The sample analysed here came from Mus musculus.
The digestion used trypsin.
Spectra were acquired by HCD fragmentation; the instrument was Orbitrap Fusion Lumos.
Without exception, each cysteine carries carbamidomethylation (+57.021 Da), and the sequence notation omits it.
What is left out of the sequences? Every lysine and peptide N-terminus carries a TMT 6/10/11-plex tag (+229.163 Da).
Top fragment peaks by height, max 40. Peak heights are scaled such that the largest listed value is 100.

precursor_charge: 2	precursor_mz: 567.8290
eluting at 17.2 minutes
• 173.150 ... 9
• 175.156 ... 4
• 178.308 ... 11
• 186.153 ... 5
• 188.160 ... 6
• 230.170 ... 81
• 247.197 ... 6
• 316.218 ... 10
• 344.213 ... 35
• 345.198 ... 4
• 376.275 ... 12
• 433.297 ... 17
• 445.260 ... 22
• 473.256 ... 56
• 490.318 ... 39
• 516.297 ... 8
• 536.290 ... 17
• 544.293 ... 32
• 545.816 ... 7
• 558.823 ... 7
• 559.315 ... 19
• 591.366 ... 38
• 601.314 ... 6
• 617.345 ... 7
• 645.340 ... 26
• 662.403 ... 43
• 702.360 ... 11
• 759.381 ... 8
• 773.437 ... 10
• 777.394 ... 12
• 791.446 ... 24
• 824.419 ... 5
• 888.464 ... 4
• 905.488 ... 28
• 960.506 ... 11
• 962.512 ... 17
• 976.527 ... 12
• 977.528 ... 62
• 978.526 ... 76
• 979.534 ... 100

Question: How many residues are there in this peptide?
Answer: It contains 7 residues.

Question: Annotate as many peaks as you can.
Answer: 230.17 [intact tag]; 316.22 [a1]; 344.21 [b1]; 376.28 [y1]; 433.30 [y2]; 445.26 [a2]; 473.26 [b2]; 490.32 [y3]; 516.30 [a3]; 544.29 [b3]; 558.82 [prec-H2O^2+]; 559.32 [prec-NH3^2+]; 591.37 [y4]; 617.35 [a4]; 645.34 [b4]; 662.40 [y5]; 702.36 [b5]; 759.38 [b6]; 773.44 [y6-H2O]; 791.45 [y6]

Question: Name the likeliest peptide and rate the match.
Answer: NEATGGK (prob. 0.99)

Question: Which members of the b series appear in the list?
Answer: b1, b2, b3, b4, b5 and b6.

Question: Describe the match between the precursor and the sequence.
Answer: By calculation the m/z is 567.8296, which means an error of -1.0 ppm.